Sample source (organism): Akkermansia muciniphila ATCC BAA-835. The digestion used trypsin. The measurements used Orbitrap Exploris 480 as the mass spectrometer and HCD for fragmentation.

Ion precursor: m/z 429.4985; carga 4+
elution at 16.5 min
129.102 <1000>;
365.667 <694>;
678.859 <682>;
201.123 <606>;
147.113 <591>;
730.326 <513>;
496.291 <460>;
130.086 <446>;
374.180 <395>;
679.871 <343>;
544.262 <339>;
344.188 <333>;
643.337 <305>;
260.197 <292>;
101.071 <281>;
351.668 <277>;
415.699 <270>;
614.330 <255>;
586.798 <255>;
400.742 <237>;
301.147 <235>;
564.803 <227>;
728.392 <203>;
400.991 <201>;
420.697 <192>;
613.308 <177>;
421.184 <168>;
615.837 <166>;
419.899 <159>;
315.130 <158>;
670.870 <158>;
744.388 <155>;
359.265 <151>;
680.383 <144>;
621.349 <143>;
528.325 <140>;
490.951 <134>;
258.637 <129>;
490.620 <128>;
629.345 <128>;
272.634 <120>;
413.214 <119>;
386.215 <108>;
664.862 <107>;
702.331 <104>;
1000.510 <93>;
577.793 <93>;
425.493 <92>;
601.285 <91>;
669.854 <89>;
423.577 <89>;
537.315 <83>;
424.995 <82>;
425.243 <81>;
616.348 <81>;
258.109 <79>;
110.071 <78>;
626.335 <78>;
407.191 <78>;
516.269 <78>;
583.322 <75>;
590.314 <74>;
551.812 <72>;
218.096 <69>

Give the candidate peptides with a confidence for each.
  DIKKEEDRASLAVIK: 99%

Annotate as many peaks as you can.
[(147.113, "y1+"), (260.197, "y2+"), (359.265, "y3+"), (615.837, "y11++"), (496.291, "y13+++"), (400.742, "y14++++"), (586.798, "b10++"), (643.337, "b11++"), (678.859, "b12++"), (728.392, "b13++"), (129.102, "y1-H2O+"), (130.086, "y1-NH3+"), (577.793, "b10-H2O++"), (669.854, "b12-H2O++"), (201.123, "a2+"), (424.995, "precursor-H2O++++"), (425.243, "precursor-NH3++++"), (400.991, "y14++++ isotope"), (425.493, "precursor-NH3++++ isotope")]